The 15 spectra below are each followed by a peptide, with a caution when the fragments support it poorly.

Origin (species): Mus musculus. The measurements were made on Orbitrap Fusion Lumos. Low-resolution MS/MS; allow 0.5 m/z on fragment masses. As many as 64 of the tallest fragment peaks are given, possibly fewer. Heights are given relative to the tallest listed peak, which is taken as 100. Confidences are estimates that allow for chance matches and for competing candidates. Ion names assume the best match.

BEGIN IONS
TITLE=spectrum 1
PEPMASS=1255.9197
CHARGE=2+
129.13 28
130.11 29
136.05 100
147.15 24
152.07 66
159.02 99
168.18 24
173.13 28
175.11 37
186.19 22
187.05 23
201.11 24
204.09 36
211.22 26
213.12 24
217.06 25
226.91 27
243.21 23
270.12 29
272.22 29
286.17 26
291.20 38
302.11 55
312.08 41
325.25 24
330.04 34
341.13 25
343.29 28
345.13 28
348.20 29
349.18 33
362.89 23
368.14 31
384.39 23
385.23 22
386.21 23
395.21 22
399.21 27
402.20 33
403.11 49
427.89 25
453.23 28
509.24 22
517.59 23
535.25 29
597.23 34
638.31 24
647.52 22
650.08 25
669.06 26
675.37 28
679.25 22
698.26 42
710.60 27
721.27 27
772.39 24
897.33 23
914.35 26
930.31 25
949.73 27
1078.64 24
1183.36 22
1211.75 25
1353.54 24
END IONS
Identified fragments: none made
Best candidate: no reliable match

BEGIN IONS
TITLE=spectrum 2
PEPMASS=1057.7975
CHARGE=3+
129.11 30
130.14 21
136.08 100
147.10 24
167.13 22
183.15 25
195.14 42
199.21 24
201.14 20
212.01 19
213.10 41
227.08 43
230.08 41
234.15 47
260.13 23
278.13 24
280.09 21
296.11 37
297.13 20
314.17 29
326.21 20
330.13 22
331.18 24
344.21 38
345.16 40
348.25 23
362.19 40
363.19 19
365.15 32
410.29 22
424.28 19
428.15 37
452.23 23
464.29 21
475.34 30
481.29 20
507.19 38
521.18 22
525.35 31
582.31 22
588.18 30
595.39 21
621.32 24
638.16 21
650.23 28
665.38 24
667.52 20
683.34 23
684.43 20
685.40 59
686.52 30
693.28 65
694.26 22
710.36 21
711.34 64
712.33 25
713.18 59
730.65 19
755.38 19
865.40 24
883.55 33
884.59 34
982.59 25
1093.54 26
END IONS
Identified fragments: y1-H2O = 129.11, y1 = 147.10, a2 = 167.13, b2 = 195.14, b4²⁺ = 213.10, y2 = 234.15, b3-H2O = 278.13, b3 = 296.11, y3 = 362.19, b4 = 424.28, y4 = 475.34, b5-H2O = 507.19, b5 = 525.35, a6 = 683.34, y6 = 685.40, y6 13C = 686.52, b6-H2O = 693.28, b6 = 711.34, b6 13C = 712.33, y9-H3PO4 or b17²⁺ = 982.59, b10-H2O = 1093.54
Best candidate: GHTQTWPDTSS[+79.9663]PEVMQTQVES[+79.9663]PLLQSK
Certainty: doubtful, 30%
Other candidates: GHTQTWPDTSSPEVMQT[+79.9663]QVES[+79.9663]PLLQSK - doubtful, 20%; GHTQTWPDTSS[+79.9663]PEVMQT[+79.9663]QVESPLLQSK - doubtful, 15%; GHTQTWPDTS[+79.9663]SPEVMQTQVES[+79.9663]PLLQSK - doubtful, 5%; none of these - doubtful, 30%
Positional isomers that this scan does not fully resolve.

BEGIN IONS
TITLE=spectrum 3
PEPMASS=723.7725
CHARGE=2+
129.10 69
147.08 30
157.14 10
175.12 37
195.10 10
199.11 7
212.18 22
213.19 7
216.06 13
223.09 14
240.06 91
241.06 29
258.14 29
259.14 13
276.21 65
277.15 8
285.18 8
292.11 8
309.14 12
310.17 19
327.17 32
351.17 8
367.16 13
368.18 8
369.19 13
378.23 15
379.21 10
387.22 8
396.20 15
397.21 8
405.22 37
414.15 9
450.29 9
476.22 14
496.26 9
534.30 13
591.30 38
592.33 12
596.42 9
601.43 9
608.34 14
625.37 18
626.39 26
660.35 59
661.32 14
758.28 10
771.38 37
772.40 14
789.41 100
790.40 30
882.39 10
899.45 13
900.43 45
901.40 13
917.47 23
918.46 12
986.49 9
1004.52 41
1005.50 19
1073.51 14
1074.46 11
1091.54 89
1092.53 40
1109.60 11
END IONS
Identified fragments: y1-H2O = 157.14, y1 = 175.12, b2-H2O = 240.06, b2 = 258.14, y2 = 276.21, b3-H2O = 327.17, y3-H2O = 387.22, y3 = 405.22, b4-H2O = 414.15, y4 = 534.30, y5 = 591.30, y5 13C = 592.33, y6-H3PO4 = 660.35, y6-H3PO4 13C = 661.32, y6 or b7-H3PO4 = 758.28, y7-H3PO4 = 789.41, y7-H3PO4 13C = 790.40, y8-H3PO4 = 917.47, y8-H3PO4 13C = 918.46, y9-H3PO4 = 1004.52, y9-H3PO4 13C = 1005.50, b10-H3PO4 = 1073.51, b10-H3PO4 13C = 1074.46, y10-H3PO4 = 1091.54, y10-H3PO4 13C = 1092.53
Best candidate: EQSSQES[+79.9663]GEETR
Certainty: fairly confident, 90%
Other candidates: none

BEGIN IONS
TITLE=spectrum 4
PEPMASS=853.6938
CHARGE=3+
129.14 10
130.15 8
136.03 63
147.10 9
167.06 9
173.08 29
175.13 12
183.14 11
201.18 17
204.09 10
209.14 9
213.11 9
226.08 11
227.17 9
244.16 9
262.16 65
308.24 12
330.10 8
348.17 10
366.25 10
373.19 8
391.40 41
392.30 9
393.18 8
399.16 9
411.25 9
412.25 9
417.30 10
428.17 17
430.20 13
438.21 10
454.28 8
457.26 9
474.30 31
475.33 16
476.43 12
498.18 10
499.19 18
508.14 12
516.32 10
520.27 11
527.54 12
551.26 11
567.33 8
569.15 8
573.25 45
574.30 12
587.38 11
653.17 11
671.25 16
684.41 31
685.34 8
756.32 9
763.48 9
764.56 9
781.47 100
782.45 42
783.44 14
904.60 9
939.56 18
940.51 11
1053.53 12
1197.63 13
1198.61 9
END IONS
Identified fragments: y1 = 175.13, b2 = 244.16, y2 = 262.16, y7²⁺ = 391.40, b3 = 411.25, y4-NH3 = 457.26, y4 = 474.30, b4 = 508.14, y10²⁺ = 527.54, y5 = 587.38, b5-H2O = 671.25, y6 = 684.41, y6 13C = 685.34, y7-H2O = 763.48, y7 = 781.47, y7 13C = 782.45, y9 = 939.56, y9 13C = 940.51, y10 = 1053.53, y12 = 1197.63, y12 13C = 1198.61
Best candidate: SRS[+79.9663]PT[+79.9663]PPS[+79.9663]AAGLGSNSAPPIPDSR
Certainty: tentative, 50%
Other candidates: S[+79.9663]RS[+79.9663]PT[+79.9663]PPSAAGLGSNSAPPIPDSR - tentative, 40%
Positional isomers that this scan does not fully resolve.

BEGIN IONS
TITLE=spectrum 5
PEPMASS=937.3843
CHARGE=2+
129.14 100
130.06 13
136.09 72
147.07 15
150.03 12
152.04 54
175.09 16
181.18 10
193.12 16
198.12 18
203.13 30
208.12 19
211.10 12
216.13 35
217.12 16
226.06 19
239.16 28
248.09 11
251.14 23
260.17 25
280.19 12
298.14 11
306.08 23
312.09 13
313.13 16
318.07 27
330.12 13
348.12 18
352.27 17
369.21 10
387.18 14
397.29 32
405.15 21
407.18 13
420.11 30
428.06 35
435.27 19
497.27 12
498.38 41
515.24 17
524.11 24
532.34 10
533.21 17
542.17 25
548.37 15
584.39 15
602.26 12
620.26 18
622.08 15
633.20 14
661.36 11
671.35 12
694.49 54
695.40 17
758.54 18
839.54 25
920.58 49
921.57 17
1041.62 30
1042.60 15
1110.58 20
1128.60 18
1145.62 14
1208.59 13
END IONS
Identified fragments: none made
Best candidate: not identified

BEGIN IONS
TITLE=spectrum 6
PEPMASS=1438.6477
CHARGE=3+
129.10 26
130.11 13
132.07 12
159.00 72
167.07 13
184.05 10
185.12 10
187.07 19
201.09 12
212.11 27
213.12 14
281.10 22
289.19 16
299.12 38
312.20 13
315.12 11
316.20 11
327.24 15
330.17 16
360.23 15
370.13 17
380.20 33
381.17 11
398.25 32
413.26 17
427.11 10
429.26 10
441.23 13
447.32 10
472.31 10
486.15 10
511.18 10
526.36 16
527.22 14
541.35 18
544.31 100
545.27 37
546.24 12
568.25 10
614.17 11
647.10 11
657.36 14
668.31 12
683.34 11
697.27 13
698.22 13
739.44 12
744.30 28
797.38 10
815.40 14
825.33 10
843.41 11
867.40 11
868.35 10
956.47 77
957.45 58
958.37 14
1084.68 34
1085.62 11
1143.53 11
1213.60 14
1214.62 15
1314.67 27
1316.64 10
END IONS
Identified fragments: none made
Best candidate: none found

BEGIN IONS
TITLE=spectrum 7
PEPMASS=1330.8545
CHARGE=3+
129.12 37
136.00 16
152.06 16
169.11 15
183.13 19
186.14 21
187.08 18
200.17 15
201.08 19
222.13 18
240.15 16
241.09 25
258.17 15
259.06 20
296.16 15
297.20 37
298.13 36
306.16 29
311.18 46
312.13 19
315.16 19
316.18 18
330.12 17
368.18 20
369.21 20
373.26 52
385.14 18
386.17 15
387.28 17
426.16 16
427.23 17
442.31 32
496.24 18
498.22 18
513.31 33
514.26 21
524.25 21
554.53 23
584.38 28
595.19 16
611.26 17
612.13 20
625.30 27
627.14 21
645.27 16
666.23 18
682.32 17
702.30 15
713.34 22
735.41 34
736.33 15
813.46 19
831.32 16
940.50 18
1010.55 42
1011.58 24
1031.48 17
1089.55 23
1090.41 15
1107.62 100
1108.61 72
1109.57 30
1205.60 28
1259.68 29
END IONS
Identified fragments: none made
Best candidate: unassigned

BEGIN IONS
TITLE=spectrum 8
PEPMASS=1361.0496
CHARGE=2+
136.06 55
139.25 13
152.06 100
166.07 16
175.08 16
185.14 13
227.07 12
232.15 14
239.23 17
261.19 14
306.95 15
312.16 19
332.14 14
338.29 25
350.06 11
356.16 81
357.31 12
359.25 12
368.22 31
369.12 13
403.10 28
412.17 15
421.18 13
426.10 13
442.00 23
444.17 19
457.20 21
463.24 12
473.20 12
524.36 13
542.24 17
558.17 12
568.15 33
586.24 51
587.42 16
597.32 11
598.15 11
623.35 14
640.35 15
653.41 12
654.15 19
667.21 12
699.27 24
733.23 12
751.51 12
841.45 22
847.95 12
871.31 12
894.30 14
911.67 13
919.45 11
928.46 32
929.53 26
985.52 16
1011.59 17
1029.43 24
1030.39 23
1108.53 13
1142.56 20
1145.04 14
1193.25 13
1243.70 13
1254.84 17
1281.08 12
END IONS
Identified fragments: none made
Best candidate: no reliable match

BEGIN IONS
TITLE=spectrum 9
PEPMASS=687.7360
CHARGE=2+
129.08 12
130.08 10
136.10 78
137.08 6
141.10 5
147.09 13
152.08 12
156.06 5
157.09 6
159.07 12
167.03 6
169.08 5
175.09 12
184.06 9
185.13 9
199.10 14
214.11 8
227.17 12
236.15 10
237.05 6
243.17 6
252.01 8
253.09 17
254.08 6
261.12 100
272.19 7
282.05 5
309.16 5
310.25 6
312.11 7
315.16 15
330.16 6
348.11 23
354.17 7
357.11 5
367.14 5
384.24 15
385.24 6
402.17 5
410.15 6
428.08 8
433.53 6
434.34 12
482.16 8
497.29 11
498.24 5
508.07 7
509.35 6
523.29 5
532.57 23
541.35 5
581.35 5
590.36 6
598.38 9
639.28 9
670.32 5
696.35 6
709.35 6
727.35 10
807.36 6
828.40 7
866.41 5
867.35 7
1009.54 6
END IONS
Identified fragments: y1-H2O = 129.08, y1 = 147.09, b2-H3PO4 = 184.06, b2 = 282.05, y3 = 315.16, y4-H3PO4 = 384.24, y4 = 482.16, y5-H3PO4 = 497.29, b5-H3PO4 = 581.35, y6-H3PO4 = 598.38, y6 = 696.35, y7-H3PO4 = 727.35, y7-H2O = 807.36, y8-H3PO4 = 828.40
Best candidate: S[+79.9663]NS[+79.9663]TETLS[+79.9663]PAK
Certainty: leaning, 75%
Other candidates: S[+79.9663]NST[+79.9663]ETLS[+79.9663]PAK - doubtful, 20%
Positional isomers that this scan does not fully resolve.

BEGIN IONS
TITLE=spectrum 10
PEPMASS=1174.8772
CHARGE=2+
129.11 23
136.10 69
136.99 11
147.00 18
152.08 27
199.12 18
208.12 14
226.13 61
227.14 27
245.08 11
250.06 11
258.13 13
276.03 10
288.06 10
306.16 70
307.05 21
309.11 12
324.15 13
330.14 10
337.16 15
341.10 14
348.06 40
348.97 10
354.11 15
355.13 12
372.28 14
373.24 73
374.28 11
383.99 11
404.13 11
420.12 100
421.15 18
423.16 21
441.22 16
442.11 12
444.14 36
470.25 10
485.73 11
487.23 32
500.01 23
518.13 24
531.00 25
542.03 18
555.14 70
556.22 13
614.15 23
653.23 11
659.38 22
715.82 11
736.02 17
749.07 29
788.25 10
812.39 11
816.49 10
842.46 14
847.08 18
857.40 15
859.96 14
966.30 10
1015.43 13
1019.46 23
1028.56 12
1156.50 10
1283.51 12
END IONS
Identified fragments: y1-H2O = 129.11, y1 = 147.00, b2-H2O = 226.13, y2-H2O = 258.13, y2 = 276.03, b3-H2O = 354.11, b3 = 372.28, y3 = 373.24, y3 13C = 374.28, b4-H2O = 441.22, y4-NH3 = 470.25, y4 = 487.23, y6 = 659.38, y7 = 788.25, b8-H2O = 812.39, y8-H3PO4 = 857.40
Best candidate: ENQSEGKGS[+79.9663]DS[+79.9663]DS[+79.9663]EGDNPEK
Certainty: leaning, 75%
Other candidates: ENQS[+79.9663]EGKGS[+79.9663]DSDS[+79.9663]EGDNPEK - doubtful, 5%; ENQS[+79.9663]EGKGSDS[+79.9663]DS[+79.9663]EGDNPEK - doubtful, 5%; none of these - doubtful, 15%
Positional isomers that this scan does not fully resolve.

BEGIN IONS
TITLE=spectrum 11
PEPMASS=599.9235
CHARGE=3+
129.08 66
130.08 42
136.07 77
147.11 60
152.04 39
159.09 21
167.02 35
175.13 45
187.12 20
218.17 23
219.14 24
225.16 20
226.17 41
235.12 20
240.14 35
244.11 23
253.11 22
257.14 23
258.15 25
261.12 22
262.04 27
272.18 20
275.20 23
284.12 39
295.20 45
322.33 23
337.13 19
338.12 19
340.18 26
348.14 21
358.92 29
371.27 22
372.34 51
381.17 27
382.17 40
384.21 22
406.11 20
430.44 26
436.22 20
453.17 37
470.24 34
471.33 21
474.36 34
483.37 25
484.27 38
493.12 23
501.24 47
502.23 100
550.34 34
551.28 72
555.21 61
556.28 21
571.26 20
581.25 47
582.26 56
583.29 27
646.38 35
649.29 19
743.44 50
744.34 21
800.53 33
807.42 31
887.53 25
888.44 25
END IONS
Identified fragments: y1 = 175.13, b2 = 235.12, b3 = 322.33, b7-H3PO4²⁺ = 358.92, y7²⁺ = 372.34, y4 = 474.36, y10²⁺ or y14³⁺ = 493.12, y5-H2O = 571.26, y6 = 646.38, y7 = 743.44, y7 13C = 744.34, y8 = 800.53, y9 = 887.53
Best candidate: HPSHSTS[+79.9663]PSGPGDEVAR
Certainty: tentative, 50%
Other candidates: HPSHS[+79.9663]TSPSGPGDEVAR - doubtful, 20%; HPS[+79.9663]HSTSPSGPGDEVAR - doubtful, 15%; HPSHST[+79.9663]SPSGPGDEVAR - doubtful, 15%
Positional isomers that this scan does not fully resolve.

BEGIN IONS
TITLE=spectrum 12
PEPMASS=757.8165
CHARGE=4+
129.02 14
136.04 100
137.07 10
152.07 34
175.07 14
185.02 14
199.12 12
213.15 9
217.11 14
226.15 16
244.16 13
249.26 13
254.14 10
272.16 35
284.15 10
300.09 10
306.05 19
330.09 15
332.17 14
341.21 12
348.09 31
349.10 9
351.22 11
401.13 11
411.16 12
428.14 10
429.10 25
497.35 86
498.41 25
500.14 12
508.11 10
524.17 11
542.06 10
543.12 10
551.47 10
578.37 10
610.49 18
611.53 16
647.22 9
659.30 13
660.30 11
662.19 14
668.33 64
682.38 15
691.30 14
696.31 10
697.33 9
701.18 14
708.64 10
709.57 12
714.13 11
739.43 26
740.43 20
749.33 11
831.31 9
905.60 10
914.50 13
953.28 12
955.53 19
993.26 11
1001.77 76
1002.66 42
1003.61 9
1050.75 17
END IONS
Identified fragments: y1 = 175.07, y2-H2O = 254.14, y2 = 272.16, b3-H3PO4 = 284.15, y4 = 497.35, y4 13C = 498.41, b5-H3PO4 = 500.14, y5 = 610.49, y17³⁺ or y18-H3PO4³⁺ = 668.33, y6 = 739.43, b8-H3PO4 = 831.31, y8 = 955.53, y17²⁺ or y18-H3PO4²⁺ = 1001.77, y18²⁺ = 1050.75
Best candidate: VS[+79.9663]DSESEDPPRPQAS[+79.9663]DSESEELPKPR
Certainty: doubtful, 20%
Other candidates: VS[+79.9663]DSESEDPPRPQASDS[+79.9663]ESEELPKPR - doubtful, 20%; VSDS[+79.9663]ESEDPPRPQAS[+79.9663]DSESEELPKPR - doubtful, 15%; VSDSES[+79.9663]EDPPRPQAS[+79.9663]DSESEELPKPR - doubtful, 15%; none of these - doubtful, 30%
Positional isomers that this scan does not fully resolve.

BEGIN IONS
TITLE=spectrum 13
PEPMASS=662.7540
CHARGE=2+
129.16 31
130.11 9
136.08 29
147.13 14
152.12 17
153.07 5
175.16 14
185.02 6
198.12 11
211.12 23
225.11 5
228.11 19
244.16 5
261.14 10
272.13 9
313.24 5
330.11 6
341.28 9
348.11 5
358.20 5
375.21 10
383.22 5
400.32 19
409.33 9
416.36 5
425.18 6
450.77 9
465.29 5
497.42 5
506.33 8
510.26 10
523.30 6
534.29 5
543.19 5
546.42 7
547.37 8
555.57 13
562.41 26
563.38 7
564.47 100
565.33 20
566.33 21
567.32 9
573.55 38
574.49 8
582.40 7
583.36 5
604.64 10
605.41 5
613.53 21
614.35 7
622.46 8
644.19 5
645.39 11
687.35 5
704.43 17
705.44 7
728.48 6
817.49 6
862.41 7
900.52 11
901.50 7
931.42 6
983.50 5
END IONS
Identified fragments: none made
Best candidate: no peptide assigned

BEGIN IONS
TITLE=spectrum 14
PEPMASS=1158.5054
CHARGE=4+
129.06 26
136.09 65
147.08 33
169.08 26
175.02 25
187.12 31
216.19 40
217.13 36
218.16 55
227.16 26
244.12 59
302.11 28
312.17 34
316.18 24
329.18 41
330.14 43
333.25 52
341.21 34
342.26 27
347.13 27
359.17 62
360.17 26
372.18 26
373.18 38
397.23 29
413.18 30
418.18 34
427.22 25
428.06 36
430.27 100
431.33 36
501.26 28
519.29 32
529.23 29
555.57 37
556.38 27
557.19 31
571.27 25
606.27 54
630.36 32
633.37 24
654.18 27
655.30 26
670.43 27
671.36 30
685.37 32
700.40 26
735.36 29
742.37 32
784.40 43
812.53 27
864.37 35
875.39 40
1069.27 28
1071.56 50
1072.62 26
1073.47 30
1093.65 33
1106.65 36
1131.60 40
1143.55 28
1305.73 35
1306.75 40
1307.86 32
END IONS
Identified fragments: none made
Best candidate: no peptide assigned

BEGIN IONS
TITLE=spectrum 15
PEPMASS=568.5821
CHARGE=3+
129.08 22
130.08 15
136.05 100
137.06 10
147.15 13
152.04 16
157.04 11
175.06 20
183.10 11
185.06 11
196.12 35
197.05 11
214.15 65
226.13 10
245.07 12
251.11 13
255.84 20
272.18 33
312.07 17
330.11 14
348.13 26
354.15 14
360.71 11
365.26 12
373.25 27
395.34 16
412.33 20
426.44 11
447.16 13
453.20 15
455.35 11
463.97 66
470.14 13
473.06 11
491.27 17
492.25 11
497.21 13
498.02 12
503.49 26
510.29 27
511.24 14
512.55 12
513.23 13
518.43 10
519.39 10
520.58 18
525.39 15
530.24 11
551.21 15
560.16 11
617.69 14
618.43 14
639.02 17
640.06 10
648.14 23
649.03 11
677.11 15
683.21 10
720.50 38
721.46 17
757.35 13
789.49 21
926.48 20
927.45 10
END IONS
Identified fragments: y1 = 175.06, b3-H3PO4 = 214.15, y4²⁺ = 255.84, y2 = 272.18, b3 = 312.07, y3 = 373.25, y7-H3PO4²⁺ = 395.34, y8-H3PO4²⁺ = 463.97, b5 = 470.14, y4 = 510.29, y8²⁺ = 513.23, y6 = 720.50, y6 13C = 721.46, y7-H3PO4 = 789.49, y8-H3PO4 = 926.48, y8-H3PO4 13C = 927.45
Best candidate: SS[+79.9663]GGTPLHS[+79.9663]PLHTPR
Certainty: tentative, 60%
Other candidates: S[+79.9663]SGGTPLHS[+79.9663]PLHTPR - doubtful, 35%
Positional isomers that this scan does not fully resolve.